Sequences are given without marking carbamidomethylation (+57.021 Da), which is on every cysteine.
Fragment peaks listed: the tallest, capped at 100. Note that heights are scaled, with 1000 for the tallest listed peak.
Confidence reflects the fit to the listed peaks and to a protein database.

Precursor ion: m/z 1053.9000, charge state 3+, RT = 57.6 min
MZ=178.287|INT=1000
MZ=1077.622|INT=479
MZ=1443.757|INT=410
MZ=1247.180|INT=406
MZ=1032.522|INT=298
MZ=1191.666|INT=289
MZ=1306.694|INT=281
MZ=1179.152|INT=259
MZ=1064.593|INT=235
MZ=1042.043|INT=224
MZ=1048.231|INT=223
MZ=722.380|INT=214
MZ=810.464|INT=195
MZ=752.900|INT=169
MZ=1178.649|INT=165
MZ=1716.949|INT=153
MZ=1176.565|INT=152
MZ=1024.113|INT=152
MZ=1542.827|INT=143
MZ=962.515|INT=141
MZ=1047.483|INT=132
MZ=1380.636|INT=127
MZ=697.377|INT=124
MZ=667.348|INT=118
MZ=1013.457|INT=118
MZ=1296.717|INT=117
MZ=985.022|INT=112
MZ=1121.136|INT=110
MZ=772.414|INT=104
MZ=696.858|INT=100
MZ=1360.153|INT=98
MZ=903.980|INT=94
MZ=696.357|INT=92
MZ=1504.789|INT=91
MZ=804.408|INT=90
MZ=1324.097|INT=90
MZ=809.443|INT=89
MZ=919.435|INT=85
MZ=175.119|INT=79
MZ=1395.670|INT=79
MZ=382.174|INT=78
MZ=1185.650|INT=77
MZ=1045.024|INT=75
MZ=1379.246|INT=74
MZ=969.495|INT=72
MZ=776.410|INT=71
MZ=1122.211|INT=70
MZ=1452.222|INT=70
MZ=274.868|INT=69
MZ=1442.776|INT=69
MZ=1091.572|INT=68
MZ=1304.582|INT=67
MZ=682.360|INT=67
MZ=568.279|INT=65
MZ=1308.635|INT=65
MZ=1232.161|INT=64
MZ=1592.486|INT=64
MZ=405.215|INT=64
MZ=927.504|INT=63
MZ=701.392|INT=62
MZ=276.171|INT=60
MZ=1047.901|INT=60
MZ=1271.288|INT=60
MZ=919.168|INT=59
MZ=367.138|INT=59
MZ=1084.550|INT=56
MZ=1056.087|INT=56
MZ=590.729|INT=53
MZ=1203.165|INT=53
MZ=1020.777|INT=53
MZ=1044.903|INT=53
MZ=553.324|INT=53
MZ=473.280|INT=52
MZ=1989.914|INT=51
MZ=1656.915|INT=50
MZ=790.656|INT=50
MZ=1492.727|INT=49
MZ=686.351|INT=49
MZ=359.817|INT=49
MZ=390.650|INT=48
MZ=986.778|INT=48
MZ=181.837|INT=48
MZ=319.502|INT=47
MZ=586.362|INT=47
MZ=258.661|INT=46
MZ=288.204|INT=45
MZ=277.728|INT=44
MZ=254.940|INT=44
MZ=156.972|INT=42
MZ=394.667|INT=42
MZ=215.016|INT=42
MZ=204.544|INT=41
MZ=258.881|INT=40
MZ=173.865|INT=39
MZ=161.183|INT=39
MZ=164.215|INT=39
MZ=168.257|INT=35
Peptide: FKEYVHDIPVYLIVHDNPGLLGSGAHLR, 99%
Modifications: none
Molecular formula: C147H223N39O39
Mass error: +3.7 ppm
Intensity explained: 58%
Backbone bonds with an ion: 19 of 27
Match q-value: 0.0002
From protein: Glucokinase (glk, P0A6V9)
What each peak is:
  175.12 y1
  288.20 y2
  553.32 y5
  697.38 y7
  810.46 y8
  1077.62 y11
  1191.67 y12
  1306.69 y13
  1443.76 y14
  722.38 y14^2
  1542.83 y15
  1064.59 y20^2
  1121.14 y21^2
  1178.65 y22^2
  1247.18 y23^2
  1296.72 y24^2
  919.17 y25^3
  1442.78 y26^2
  276.17 b2
  405.22 b3
  568.28 b4
  667.35 b5
  804.41 b6
  919.44 b7
  1032.52 b8
  696.36 b11^2
  1504.79 b12
  752.90 b12^2
  809.44 b13^2
  1716.95 b14
  927.50 b15^2
  985.02 b16^2
  1042.04 b17^2
  1232.16 b21^2
  1056.09 y20-NH3^2
  776.41 a6
  1047.90 precursor-H2O^3
  1048.23 precursor-NH3^3
  367.14 int HDN
  473.28 int IPVY
  586.36 int PVYLI
  696.86 b11^2 13C
  1179.15 y22^2 13C

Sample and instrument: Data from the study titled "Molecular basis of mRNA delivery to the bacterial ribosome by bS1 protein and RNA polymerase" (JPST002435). Source species: Escherichia coli. The sample: fraction: peptide SEC fraction 7. enzyme=trypsin. Acquisition: HCD on Orbitrap Fusion Lumos.